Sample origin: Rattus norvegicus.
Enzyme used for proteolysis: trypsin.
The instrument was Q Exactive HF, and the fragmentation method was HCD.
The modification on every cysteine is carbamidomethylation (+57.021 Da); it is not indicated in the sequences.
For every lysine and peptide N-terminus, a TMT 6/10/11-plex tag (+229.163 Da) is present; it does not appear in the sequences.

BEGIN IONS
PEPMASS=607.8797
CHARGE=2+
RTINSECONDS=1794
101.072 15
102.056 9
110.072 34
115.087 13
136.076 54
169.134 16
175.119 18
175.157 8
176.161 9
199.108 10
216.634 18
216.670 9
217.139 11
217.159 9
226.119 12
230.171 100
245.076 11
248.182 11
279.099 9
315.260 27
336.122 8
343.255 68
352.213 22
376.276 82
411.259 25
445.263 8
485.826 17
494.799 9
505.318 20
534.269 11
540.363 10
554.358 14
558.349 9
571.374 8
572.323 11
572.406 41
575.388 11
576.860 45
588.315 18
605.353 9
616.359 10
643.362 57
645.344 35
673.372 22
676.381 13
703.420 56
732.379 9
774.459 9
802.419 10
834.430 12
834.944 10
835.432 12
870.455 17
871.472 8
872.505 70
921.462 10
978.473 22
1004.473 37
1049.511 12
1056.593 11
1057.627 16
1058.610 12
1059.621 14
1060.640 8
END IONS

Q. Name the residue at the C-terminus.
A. That is lysine (K).

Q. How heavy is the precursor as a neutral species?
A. Multiplying (m/z − 1.00728) by 2 gives a neutral mass of 1213.745 Da.

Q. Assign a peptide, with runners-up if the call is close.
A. LPVAGGDK
Conf.: 95%

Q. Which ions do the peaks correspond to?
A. 230.17: intact tag | 376.28: y1 | 872.51: y7 | 343.26: b1 | 315.26: a1 | 588.32: y4-NH3 | 676.38: y5

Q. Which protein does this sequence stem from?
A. Cyclin-T1 (Ccnt1, A0ABK0LWR1), residues 463 to 470.

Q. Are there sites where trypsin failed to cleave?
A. No missed sites.